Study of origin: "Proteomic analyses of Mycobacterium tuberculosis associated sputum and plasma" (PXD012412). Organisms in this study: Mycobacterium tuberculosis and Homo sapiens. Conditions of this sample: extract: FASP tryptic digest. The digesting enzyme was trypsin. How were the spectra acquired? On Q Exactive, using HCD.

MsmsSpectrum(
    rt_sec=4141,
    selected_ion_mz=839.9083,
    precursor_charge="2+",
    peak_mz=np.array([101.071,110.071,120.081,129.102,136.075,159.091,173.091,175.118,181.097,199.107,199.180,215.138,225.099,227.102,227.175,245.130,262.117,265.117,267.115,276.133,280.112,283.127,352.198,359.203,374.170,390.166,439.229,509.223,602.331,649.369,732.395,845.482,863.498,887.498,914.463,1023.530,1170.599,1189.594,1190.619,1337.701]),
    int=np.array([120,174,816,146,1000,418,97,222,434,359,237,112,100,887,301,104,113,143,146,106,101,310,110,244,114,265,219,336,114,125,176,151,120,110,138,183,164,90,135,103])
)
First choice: ITHSPLTIC[+57.0215]FPEYT (confident)
Modified residues: carbamidomethylation on C9
Elemental formula: C77H115N17O23S
Precursor mass error: -3.1 ppm
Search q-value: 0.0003
From protein: Guanine nucleotide-binding protein G(i) subunit alpha-2 (GNAI2, P04899)
Order not shown by the fragments: I1-T2, P5-L6, T7-I8, P11-E12, Y13-T14
Annotated peaks: 283.127 is y2, 509.223 is y4, 215.138 is b2, 352.198 is b3, 439.229 is b4, 649.369 is b6, 863.498 is b8, 1023.530 is b9, 1170.599 is b10, 265.117 is y2-H2O, 732.395 is b7-H2O, 845.482 is b8-H2O, 199.107 is int PE-CO, 225.099 is int HS, 227.102 is int PE, 245.130 is int FP, 374.170 is int FPE, 390.166 is int PEY, 110.071 is imm(H), 120.081 is imm(F), 136.075 is imm(Y)